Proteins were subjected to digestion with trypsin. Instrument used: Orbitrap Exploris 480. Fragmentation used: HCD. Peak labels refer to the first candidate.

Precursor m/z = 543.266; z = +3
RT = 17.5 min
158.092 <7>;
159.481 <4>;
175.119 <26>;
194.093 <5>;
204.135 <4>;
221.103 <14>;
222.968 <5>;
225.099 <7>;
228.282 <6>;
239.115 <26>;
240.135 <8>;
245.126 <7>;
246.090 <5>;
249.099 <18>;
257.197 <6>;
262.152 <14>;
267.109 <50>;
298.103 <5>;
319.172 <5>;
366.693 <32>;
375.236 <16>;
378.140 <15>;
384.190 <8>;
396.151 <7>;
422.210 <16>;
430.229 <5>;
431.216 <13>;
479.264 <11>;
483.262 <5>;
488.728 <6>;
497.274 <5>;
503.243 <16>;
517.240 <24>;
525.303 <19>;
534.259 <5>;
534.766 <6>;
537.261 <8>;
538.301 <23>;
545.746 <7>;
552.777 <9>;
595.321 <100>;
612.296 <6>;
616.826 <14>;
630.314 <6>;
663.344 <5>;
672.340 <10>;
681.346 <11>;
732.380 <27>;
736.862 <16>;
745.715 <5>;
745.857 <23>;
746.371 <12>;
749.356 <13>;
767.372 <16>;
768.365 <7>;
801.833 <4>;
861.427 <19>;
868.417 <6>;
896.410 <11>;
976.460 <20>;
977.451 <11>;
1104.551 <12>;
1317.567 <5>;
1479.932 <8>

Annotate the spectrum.
158.09 -> y1-NH3 | 175.12 -> y1 | 239.12 -> a2 | 245.13 -> y2-NH3 | 249.10 -> b2-H2O | 257.20 -> int. KK | 262.15 -> y2 | 267.11 -> b2 | 366.69 -> y6^2+ | 375.24 -> y3 | 378.14 -> b3-H2O | 384.19 -> b6^2+ | 396.15 -> b3 | 422.21 -> y7-H2O^2+ | 431.22 -> y7^2+ | 488.73 -> y8^2+ | 517.24 -> b8^2+ | 537.26 -> precursor-H2O^3+ | 538.30 -> y4 | 545.75 -> b9^2+ | 552.78 -> y9^2+ | 595.32 -> y5 | 616.83 -> y10^2+ | 672.34 -> y11-H2O^2+ | 681.35 -> y11^2+ | 732.38 -> y6 | 736.86 -> y12-H2O^2+ | 745.86 -> y12^2+ | 749.36 -> b6-H2O | 767.37 -> b6 | 861.43 -> y7 | 868.42 -> a7 | 896.41 -> b7 | 976.46 -> y8 | 1104.55 -> y9

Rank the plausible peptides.
HEEKKDEHGYISR
Estimated confidence: 99%

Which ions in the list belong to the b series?
b2, b3, b6, b7, b8 and b9.

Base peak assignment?
mz=595.321; ion=y5; description=the last 5 residues (GYISR), charge 1+